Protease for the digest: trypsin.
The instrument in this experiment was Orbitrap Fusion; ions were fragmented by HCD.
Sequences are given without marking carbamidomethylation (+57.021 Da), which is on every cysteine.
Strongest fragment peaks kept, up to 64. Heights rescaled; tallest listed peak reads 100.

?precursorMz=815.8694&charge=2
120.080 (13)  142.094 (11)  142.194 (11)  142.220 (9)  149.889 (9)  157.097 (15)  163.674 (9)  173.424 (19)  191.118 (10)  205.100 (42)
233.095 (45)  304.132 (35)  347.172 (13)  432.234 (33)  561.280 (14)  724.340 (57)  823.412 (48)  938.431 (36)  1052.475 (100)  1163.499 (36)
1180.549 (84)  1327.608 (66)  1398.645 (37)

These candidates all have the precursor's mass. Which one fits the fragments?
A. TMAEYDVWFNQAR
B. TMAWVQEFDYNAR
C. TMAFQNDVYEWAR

C. A count of matched b and y ions gives 4 for A, 4 for B and 11 for C.

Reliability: 99%
Assigned peaks:
- imm. F, 120.080
- a2, 205.100
- b2, 233.095
- b3, 304.132
- int AFQ, 347.172
- y3, 432.234
- y4, 561.280
- y5, 724.340
- y6, 823.412
- y7, 938.431
- y8, 1052.475
- y9-NH3, 1163.499
- y9, 1180.549
- y10, 1327.608
- y11, 1398.645